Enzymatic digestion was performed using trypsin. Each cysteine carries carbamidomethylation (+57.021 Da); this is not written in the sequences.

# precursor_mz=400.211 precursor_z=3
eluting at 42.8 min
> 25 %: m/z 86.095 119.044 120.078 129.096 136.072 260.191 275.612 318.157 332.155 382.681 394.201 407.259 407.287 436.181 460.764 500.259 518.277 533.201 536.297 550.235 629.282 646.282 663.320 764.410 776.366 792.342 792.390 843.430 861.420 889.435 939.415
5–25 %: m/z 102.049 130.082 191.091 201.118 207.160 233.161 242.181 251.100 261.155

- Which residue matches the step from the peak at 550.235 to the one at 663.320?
  The difference is 113.085, which corresponds to leucine or isoleucine (L/I), residue mass 113.084.

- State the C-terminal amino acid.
  Lysine, symbol K.

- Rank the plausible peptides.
  1. YDRDLEFLK, 99%

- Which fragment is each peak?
  imm. L/I (86.10) | imm. F (120.08) | y1-NH3 (130.08) | imm. Y (136.07) | internal FL-CO (233.16) | y2-H2O (242.18) | a2 (251.10) | y2 (260.19) | internal FL (261.16) | b4++ (275.61) | b5++ (332.16) | parent-H2O+++ (394.20) | y3 (407.26) | y7++ (460.76) | y8++ (518.28) | b4-NH3 (533.20) | y4 (536.30) | b4 (550.24) | b5-NH3 (646.28) | b5 (663.32) | y6 (764.41) | b6 (792.34) | b7 (939.42)

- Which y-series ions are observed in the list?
  y2, y3, y4, y6, y7 and y8.

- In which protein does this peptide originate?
  UPF0174 protein HP_1588 (HP_1588, O26107, Helicobacter pylori), residues 5 to 13.

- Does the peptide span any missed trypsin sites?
  1 (after R3).